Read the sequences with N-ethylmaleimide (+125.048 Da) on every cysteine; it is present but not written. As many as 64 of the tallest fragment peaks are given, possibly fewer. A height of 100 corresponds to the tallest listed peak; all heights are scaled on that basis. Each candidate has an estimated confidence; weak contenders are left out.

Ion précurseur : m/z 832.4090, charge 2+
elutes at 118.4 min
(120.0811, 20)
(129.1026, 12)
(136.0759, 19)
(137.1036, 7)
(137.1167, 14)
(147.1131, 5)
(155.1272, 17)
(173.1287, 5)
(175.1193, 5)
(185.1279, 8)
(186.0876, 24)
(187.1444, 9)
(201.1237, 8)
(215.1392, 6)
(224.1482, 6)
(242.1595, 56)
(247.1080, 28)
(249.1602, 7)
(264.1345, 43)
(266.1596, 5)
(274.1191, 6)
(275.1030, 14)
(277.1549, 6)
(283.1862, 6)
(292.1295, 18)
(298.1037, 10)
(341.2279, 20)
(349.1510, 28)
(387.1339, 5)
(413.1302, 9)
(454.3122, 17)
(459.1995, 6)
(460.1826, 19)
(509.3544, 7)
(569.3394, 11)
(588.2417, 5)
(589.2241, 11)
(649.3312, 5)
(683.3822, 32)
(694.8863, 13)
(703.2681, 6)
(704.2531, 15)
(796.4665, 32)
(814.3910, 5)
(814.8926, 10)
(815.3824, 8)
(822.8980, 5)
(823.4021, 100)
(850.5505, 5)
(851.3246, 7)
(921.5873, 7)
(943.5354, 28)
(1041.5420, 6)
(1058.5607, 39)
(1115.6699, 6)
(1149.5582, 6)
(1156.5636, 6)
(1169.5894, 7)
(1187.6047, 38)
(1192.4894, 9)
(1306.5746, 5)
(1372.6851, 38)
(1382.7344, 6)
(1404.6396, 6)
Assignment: QYGQEDFLNDLVSK(+8) (confidence 0.99)
PTMs: a heavy SILAC label on K14
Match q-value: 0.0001
Protein: T-complex protein 1 subunit theta (CCT8, Q7K3J0)
Explained peaks:
(120.0811, 20) imm. F
(129.1026, 12) n/a
(136.0759, 19) imm. Y
(137.1036, 7) n/a
(137.1167, 14) y_1-H2O
(147.1131, 5) n/a
(155.1272, 17) y_1
(173.1287, 5) n/a
(175.1193, 5) n/a
(185.1279, 8) n/a
(186.0876, 24) internal-GQ
(187.1444, 9) n/a
(201.1237, 8) n/a
(215.1392, 6) n/a
(224.1482, 6) y_2-H2O
(242.1595, 56) y_2
(247.1080, 28) n/a
(249.1602, 7) n/a
(264.1345, 43) a_2
(266.1596, 5) n/a
(274.1191, 6) b_2-H2O
(275.1030, 14) b_2-NH3
(277.1549, 6) n/a
(283.1862, 6) n/a
(292.1295, 18) b_2
(298.1037, 10) n/a
(341.2279, 20) y_3
(349.1510, 28) b_3
(387.1339, 5) n/a
(413.1302, 9) n/a
(454.3122, 17) y_4
(459.1995, 6) b_4-H2O
(460.1826, 19) b_4-NH3
(509.3544, 7) n/a
(569.3394, 11) y_5
(588.2417, 5) b_5-H2O
(589.2241, 11) b_5-NH3
(649.3312, 5) y_11-H2O^2
(683.3822, 32) y_6
(694.8863, 13) n/a
(703.2681, 6) b_6-H2O
(704.2531, 15) b_6-NH3
(796.4665, 32) y_7
(814.3910, 5) n/a
(814.8926, 10) n/a
(815.3824, 8) n/a
(822.8980, 5) n/a
(823.4021, 100) precursor-H2O^2
(850.5505, 5) n/a
(851.3246, 7) b_7-NH3
(921.5873, 7) n/a
(943.5354, 28) y_8
(1041.5420, 6) y_9-NH3
(1058.5607, 39) y_9
(1115.6699, 6) n/a
(1149.5582, 6) n/a
(1156.5636, 6) n/a
(1169.5894, 7) y_10-H2O
(1187.6047, 38) y_10
(1192.4894, 9) b_10-H2O
(1306.5746, 5) n/a
(1372.6851, 38) y_12
(1382.7344, 6) n/a
(1404.6396, 6) b_12-H2O

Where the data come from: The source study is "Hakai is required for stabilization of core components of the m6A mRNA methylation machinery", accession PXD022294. The sample was taken from Drosophila melanogaster. Sample conditions: strain: S2R+; material: cells; silac mix: Hakai knockdown (heavy) vs lacZ control knockdown (light), forward. Protein cleavage by trypsin. Tandem mass spectra were obtained on Q Exactive Plus by means of HCD fragmentation.